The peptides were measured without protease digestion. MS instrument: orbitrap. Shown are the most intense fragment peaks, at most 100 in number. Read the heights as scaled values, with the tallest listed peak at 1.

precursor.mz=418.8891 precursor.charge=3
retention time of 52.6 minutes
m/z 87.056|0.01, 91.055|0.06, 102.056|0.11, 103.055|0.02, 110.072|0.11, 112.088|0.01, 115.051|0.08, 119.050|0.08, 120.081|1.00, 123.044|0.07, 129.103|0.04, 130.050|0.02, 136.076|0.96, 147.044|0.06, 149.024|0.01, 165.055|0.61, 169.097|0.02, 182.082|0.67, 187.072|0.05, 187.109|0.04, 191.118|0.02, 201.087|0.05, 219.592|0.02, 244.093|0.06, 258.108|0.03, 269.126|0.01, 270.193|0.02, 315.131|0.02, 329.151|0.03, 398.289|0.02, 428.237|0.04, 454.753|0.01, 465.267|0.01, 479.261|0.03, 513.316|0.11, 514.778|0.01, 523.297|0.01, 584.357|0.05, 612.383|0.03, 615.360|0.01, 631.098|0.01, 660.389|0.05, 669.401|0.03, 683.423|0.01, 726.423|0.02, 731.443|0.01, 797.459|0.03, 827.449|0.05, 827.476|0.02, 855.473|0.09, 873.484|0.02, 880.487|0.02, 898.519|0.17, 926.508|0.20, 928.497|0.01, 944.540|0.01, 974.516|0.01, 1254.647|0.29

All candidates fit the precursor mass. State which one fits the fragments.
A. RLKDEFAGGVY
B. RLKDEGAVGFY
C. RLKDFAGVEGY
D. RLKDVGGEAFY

Best fit: D
Matches among the b and y ions: 5 for A, 6 for B, 5 for C and 11 for D.

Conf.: 99%
Ion assignments:
mz,ion
120.081,immonium F
136.076,immonium Y
182.082,y1
1254.647,parent
926.508,b9
102.056,immonium E
513.316,b4
855.473,b8
115.051,int GG
244.093,int GGE
201.087,int EA
187.072,int GE
428.237,b8++
669.401,b6
329.151,y2
258.108,int GEA
612.383,b5
270.193,b2
827.476,a8
726.423,b7
398.289,b3
315.131,int GGEA
454.753,b9-H2O++
87.056,int GG-CO
112.088,immonium R-NH3